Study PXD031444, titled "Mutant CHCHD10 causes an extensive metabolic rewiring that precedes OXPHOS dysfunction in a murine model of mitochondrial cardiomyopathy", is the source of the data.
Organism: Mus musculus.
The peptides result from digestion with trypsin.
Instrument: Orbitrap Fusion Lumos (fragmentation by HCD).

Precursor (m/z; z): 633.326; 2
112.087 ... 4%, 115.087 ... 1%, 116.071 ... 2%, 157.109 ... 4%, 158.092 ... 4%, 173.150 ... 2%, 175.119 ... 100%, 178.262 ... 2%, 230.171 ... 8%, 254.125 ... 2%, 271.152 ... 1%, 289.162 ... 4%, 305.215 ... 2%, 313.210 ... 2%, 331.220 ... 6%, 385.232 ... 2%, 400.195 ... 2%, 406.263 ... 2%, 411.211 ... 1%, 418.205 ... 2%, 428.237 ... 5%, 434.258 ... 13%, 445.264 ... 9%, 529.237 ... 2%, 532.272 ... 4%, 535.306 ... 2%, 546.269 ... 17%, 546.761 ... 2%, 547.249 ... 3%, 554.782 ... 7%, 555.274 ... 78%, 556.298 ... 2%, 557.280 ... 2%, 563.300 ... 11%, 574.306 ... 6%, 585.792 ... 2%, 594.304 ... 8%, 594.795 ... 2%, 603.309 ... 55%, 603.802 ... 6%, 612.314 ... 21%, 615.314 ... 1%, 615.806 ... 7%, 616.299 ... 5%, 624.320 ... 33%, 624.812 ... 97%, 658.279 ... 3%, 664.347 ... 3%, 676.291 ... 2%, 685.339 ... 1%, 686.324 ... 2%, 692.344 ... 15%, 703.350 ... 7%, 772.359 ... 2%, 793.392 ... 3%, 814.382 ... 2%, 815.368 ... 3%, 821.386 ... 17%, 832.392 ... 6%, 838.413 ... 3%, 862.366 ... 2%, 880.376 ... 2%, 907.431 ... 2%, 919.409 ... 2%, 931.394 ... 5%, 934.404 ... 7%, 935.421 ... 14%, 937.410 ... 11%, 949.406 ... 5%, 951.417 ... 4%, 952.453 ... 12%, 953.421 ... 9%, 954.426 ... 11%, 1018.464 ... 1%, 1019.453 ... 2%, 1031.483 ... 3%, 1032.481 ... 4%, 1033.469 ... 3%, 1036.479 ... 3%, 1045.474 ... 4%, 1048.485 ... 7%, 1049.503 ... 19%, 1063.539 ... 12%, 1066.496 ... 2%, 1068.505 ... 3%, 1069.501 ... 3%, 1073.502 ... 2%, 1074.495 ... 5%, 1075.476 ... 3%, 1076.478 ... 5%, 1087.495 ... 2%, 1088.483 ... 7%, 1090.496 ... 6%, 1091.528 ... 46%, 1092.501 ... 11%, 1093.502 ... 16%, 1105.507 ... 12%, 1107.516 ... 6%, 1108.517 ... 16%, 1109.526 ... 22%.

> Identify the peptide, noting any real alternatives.
#1 (tmtpro)-EEEENRR, probability 99%

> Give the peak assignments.
imm R-NH3 112.087, y1-H2O 157.109, y1-NH3 158.092, y1 175.119, internal NR 271.152, intact tag 305.215, y2-H2O 313.210, y2 331.220, internal ENR 400.195, a1 406.263, y3-NH3 428.237, b1 434.258, y3 445.264, internal EENR 529.237, a2 535.306, b6++ 546.269, y4-H2O 556.298, y4-NH3 557.280, b2 563.300, y4 574.306, precursor-H2O++ 624.320, precursor-NH3++ 624.812, a3 664.347, y5-H2O 685.339, y5-NH3 686.324, b3 692.344, y5 703.350, a4 793.392, y6-H2O 814.382, y6-NH3 815.368, b4 821.386, y6 832.392, a5 907.431, b5 935.421, a6 1063.539, b6-NH3 1074.495, b6 1091.528

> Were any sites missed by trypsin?
After R6; 1 in total.

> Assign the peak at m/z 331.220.
The ion at m/z 331.220 is y2, corresponding to the last 2 residues (RR), charge 1+.

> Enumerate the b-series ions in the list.
b1, b2, b3, b4, b5 and b6.

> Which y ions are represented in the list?
y1, y2, y3, y4, y5 and y6.